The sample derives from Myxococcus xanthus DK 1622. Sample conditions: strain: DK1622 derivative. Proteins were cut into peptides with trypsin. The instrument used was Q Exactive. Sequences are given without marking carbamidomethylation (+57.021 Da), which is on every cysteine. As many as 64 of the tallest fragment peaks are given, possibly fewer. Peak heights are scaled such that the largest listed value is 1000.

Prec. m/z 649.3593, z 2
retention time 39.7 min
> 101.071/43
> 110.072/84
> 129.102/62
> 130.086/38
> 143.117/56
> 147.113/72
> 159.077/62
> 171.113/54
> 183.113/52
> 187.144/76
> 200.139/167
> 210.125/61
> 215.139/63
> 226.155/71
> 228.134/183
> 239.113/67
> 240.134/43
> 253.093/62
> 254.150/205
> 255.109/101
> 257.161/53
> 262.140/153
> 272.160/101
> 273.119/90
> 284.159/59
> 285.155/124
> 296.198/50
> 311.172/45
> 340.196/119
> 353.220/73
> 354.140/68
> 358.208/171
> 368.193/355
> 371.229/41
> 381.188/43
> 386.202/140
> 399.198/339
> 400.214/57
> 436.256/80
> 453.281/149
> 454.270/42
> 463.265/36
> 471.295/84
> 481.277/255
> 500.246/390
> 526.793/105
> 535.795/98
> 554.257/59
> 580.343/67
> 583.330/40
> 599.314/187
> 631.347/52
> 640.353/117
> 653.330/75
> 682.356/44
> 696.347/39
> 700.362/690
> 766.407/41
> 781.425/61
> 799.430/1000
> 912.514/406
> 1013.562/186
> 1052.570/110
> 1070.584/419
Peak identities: 110.072 (imm(H)); 129.102 (y1-18); 130.086 (y1-17); 143.117 (internal GI-28); 147.113 (y1); 159.077 (internal GT); 171.113 (internal GI); 187.144 (internal TI-28); 200.139 (a3); 210.125 (b3-18); 215.139 (internal TI); 228.134 (b3); 239.113 (internal TH); 253.093 (internal HD); 254.150 (internal IGT-18); 257.161 (a4); 262.140 (y2); 272.160 (internal IGT); 285.155 (b4); 354.140 (internal THD); 358.208 (a5); 368.193 (b5-18); 371.229 (internal GTIV); 381.188 (y3-18); 386.202 (b5); 399.198 (y3); 400.214 (y7^2); 481.277 (b6-18); 500.246 (y4); 526.793 (y10-18^2); 535.795 (y10^2); 580.343 (b7-18); 583.330 (y11-18^2); 599.314 (y5); 640.353 (p-18^2); 682.356 (y6-18); 700.362 (y6); 781.425 (y7-18); 799.430 (y7); 912.514 (y8); 1013.562 (y9); 1052.570 (y10-18); 1070.584 (y10)
Putative peptide: GGIGTIVTVTHDK 0.99
Mods: none
Monoisotopic mass: 1296.7038 Da
Error: +0.2 ppm
Matched intensity: 84%
Backbone bonds with an ion: 10 of 12
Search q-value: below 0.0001
Precursor neutral mass: 1296.704 Da